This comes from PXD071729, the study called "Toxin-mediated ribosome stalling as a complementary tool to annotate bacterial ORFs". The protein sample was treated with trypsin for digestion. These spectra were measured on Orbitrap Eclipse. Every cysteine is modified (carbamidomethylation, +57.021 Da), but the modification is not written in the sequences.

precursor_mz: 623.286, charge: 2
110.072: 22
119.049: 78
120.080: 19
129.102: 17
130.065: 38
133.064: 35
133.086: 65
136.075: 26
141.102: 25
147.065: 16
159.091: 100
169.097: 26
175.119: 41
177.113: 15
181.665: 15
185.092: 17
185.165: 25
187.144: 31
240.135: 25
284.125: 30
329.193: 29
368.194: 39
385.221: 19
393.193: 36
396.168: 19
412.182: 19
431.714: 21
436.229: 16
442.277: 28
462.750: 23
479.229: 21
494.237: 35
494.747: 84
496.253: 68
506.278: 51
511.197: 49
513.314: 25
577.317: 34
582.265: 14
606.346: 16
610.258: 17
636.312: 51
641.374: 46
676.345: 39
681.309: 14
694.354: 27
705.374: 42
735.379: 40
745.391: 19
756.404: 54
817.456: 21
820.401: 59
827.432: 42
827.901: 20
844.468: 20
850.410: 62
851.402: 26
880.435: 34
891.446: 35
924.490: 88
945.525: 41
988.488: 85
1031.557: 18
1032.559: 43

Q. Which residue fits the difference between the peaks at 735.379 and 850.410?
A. Peak-to-peak difference 115.031; matches aspartate (D), residue mass 115.027.

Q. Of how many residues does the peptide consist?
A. Its length is 10 residues.

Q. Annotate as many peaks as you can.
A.
175.12,y1 +R
436.23,y3 +NF
636.31,y5 +AE
735.38,y6 +V
368.19,y6^2
850.41,y7 +D
494.24,y8^2 +H
396.17,b3 +(pyro)-QFH
511.20,b4 +D
610.26,b5 +V
681.31,b6 +A
582.27,a5
110.07,imm H
120.08,imm F

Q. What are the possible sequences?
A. (pyro)-QFHDVAENFR (99%)

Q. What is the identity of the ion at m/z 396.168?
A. The ion b3 gives the peak at m/z 396.168; it corresponds to the first 3 residues (QFH), charge 1+.